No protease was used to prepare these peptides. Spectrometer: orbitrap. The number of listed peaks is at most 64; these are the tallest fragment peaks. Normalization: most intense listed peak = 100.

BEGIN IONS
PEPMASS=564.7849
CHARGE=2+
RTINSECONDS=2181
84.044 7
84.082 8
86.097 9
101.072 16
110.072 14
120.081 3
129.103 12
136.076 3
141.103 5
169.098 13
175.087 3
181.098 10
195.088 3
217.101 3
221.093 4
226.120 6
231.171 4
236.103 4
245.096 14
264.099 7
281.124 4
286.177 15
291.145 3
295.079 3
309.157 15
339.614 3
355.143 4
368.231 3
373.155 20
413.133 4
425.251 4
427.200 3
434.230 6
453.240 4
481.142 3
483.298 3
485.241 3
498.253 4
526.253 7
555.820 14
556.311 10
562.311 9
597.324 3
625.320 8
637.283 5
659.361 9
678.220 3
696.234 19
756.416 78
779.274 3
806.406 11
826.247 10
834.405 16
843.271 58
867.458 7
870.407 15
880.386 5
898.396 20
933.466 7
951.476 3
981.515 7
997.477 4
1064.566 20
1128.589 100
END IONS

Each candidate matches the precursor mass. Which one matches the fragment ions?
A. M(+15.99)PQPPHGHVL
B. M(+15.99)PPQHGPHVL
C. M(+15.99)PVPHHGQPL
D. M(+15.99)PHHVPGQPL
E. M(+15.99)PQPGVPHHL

A, which is M(+15.99)PQPPHGHVL. Matching b and y ions: 10 for A, 7 for B, 3 for C, 3 for D and 6 for E.

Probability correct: 99%
Peak identities: y2+ 231.171, y3+ 368.231, y4+ 425.251, y5+ 562.311, y6+ 659.361, y7+ 756.416, b2+ 245.096, b3+ 373.155, b8+ 898.396, b9+ 997.477, y8-NH3++ 434.230, b2-CH4SO+ 181.098, b3-CH4SO+ 309.157, b3-H2O+ 355.143, b8-CH4SO+ 834.405, b8-H2O+ 880.386, b9-CH4SO+ 933.466, a2+ 217.101, a8+ 870.407, int. PPHGH 526.253, int. PPHGHV 625.320, Q-NH3 immonium 84.044, L/I immonium 86.097, Q immonium 101.072, H immonium 110.072